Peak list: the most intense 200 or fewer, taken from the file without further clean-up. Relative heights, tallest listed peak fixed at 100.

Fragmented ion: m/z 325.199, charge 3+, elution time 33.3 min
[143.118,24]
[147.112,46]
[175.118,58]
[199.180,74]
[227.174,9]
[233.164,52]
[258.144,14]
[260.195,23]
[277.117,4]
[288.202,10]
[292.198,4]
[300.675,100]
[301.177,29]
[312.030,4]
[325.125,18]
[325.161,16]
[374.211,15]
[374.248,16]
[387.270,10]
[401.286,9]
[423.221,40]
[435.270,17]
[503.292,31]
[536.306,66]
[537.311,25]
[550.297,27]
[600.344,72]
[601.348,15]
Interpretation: LLFPEAKR
Match probability: 99%
Formula: C46H76N12O11; Theoretical neutral mass: 972.5757 Da; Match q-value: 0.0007; Neutral mass: 972.575 Da; Order not shown by the fragments: A6-K7
Peak labels:
| m/z | ion |
|---|---|
| 175.12 | y1 |
| 503.29 | y4 |
| 300.68 | y5++ |
| 374.21 | y6++ |
| 227.17 | b2 |
| 374.25 | b3 |
| 600.34 | b5 |
| 199.18 | a2 |
| 301.18 | y5++ 13C |
| 601.35 | b5 13C |

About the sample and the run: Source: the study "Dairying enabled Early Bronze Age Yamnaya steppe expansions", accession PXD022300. Digestion protease: trypsin. Acquired on Q Exactive HF.